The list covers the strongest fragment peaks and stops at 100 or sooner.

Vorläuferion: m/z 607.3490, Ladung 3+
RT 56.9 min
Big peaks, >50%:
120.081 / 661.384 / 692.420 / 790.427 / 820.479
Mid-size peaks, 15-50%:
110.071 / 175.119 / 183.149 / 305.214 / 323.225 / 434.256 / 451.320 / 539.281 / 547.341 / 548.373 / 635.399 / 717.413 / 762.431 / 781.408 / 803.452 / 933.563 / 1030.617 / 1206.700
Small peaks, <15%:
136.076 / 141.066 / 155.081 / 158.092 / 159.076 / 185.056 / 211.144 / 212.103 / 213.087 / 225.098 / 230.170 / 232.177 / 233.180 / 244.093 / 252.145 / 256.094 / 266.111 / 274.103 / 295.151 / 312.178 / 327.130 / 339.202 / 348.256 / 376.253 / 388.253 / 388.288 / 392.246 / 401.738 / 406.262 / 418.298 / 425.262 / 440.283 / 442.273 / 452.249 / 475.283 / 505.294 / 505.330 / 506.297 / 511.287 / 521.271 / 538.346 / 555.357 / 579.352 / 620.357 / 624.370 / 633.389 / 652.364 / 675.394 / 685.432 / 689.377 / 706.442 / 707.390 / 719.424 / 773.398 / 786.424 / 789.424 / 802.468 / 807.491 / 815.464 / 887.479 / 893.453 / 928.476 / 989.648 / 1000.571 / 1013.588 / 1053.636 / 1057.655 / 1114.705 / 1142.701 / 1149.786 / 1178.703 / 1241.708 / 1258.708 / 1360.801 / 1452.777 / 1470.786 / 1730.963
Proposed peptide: [TMTpro]-ELNEPIQGPLLHR (high)
Modifications: a TMTpro tag on the N-terminus
Mass error: -1.4 ppm
Matched intensity: 51%
Source protein: von Willebrand factor A domain-containing protein 5A (Vwa5al1, D4A1U8)
Protein positions: 711-723
Organism: Rattus norvegicus
Measured neutral mass: 1819.025 Da
Fragment annotation: {"790.427": "b4", "820.479": "y7", "692.420": "y6", "661.384": "b3", "110.071": "imm H", "434.256": "b1", "803.452": "y7-NH3", "305.214": "intact tag", "635.399": "y5", "547.341": "b2", "1030.617": "y9", "175.119": "y1", "183.149": "int PI-CO", "762.431": "a4", "933.563": "y8", "425.262": "y3", "312.178": "y2", "773.398": "b4-NH3", "211.144": "int PI", "1000.571": "b6", "295.151": "y2-NH3", "633.389": "a3", "538.346": "y4", "675.394": "y6-NH3", "406.262": "a1", "887.479": "b5", "244.093": "int NE", "158.092": "y1-NH3", "339.202": "int PIQ", "155.081": "int GP", "1013.588": "y9-NH3"}

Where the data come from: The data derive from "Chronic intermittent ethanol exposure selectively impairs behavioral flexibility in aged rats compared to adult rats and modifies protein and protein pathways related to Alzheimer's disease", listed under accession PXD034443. Source species: Rattus norvegicus. Conditions of this sample: material: hippocampus; time: aged (70 weeks old at start); tmt mix: ethanol gavage and water gavage rats; fraction: 21. The sample was digested using trypsin. Measurements were performed with Q Exactive HF as the instrument.